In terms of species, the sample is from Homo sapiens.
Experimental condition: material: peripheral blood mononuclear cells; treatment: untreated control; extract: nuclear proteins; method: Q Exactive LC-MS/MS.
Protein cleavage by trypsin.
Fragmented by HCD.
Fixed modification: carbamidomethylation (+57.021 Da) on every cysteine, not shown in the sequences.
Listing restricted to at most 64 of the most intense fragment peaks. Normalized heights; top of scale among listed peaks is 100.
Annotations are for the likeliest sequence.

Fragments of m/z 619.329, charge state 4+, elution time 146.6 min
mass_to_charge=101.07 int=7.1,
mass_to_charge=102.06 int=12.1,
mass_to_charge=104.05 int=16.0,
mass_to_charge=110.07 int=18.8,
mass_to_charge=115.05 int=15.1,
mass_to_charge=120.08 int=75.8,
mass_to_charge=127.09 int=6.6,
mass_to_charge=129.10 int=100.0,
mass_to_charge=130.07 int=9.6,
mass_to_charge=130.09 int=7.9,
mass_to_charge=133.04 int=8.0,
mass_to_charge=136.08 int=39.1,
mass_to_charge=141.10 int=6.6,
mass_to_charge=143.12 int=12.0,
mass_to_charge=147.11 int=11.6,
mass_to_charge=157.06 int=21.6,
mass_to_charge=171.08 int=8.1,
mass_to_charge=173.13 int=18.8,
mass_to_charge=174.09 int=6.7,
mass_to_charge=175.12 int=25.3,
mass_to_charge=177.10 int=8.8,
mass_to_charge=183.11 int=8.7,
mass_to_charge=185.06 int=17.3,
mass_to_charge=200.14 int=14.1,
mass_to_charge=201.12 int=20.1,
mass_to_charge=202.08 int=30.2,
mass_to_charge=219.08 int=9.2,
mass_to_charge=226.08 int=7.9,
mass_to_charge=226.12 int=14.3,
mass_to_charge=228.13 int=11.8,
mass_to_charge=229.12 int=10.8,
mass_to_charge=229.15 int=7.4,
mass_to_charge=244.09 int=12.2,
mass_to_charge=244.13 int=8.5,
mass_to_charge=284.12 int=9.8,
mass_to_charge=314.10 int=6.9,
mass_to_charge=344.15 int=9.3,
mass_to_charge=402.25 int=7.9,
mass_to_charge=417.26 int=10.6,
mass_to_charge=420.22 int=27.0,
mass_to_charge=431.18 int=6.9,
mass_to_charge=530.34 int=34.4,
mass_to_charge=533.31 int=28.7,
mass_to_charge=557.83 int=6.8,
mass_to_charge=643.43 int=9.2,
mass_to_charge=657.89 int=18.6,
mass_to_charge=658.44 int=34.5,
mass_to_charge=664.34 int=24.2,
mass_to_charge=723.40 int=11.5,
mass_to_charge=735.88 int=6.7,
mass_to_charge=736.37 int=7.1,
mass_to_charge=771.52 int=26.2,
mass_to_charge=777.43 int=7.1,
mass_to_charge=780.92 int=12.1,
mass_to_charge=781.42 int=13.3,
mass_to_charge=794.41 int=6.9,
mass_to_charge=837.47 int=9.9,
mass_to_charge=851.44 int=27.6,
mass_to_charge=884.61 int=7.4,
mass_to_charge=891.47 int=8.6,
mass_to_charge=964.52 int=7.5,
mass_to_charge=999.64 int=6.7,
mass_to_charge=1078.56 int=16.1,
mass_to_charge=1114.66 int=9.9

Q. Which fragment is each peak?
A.
129.10  y1-H2O
658.44  y5
530.34  y4
202.08  b2
771.52  y6
657.89  y11 2+
185.06  b2-NH3
104.05  immonium M
781.42  y13 2+ isotope
780.92  y13 2+
102.06  immonium E
147.11  y1
417.26  y3
1114.66  y9
837.47  y14 2+
344.15  int(LDD)
130.09  y1-NH3
884.61  y7
314.10  b3-NH3
431.18  int(SLDD)
557.83  y9 2+
999.64  y8
174.09  a2

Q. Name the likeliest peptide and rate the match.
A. SNENLDKIDMSLDDIIKLNRK (99%)

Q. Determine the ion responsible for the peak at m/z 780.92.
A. You are looking at y13 2+ at m/z 780.92, which corresponds to the last 13 residues (DMSLDDIIKLNRK), charge 2+.

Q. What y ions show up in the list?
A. y1, y3, y4, y5, y6, y7, y8, y9, y11, y13 and y14.

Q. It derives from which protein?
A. UAP56-interacting factor (FYTTD1, Q96QD9), residues 23 to 43.